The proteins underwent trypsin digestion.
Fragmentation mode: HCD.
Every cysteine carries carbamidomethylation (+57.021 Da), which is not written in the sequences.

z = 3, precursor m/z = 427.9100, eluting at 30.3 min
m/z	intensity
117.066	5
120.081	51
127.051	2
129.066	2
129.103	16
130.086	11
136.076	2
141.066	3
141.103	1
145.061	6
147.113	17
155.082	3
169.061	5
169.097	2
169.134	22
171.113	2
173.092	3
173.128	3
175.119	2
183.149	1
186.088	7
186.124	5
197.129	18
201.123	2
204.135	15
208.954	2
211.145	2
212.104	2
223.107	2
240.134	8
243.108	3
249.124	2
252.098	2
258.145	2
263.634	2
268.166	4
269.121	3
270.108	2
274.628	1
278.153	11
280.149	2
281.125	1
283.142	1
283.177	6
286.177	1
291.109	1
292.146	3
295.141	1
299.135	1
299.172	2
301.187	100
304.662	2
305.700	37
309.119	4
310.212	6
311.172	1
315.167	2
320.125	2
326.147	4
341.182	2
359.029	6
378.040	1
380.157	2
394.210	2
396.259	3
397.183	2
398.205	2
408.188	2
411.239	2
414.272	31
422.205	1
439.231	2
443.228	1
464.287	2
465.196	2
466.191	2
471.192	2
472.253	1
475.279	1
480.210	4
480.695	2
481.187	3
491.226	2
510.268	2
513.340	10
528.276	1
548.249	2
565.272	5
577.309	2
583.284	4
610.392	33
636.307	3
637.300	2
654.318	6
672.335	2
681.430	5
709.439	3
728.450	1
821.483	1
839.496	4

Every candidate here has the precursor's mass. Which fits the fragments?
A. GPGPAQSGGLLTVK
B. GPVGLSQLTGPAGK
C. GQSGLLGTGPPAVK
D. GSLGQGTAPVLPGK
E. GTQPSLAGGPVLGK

D. Looking at matched b and y ions, we get 3 for A, 4 for B, 5 for C, 14 for D and 3 for E.

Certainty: 99%
Fragment assignments:
* 301.187 = y3
* 305.700 = y6^2+
* 610.392 = y6
* 414.272 = y4
* 169.134 = int(PV-28)
* 197.129 = int(PV)
* 147.113 = y1
* 129.103 = y1-18
* 204.135 = y2
* 130.086 = y1-17
* 513.340 = y5
* 240.134 = b3-18
* 186.088 = int(GQ)
* 145.061 = b2
* 310.212 = int(PVL)
* 283.177 = y3-18
* 654.318 = b8-18
* 681.430 = y7
* 186.124 = y2-18
* 117.066 = a2
* 583.284 = b7-18
* 839.496 = y9
* 268.166 = int(APV)
* 173.092 = int(TA)
* 396.259 = y4-18
* 155.082 = int(PG)
* 173.128 = int(SL-28)
* 243.108 = int(GQG)
* 127.051 = b2-18
* 299.172 = int(LGQ)
* 464.287 = int(PVLPG)
* 315.167 = b4
* 169.097 = int(AP)
* 211.145 = int(LP)
* 171.113 = int(LG)
* 201.123 = int(SL)
* 672.335 = b8
* 258.145 = b3
* 141.103 = int(AP-28)
* 183.149 = int(LP-28)
* 443.228 = b5
* 475.279 = y10-18^2+
* 821.483 = y9-18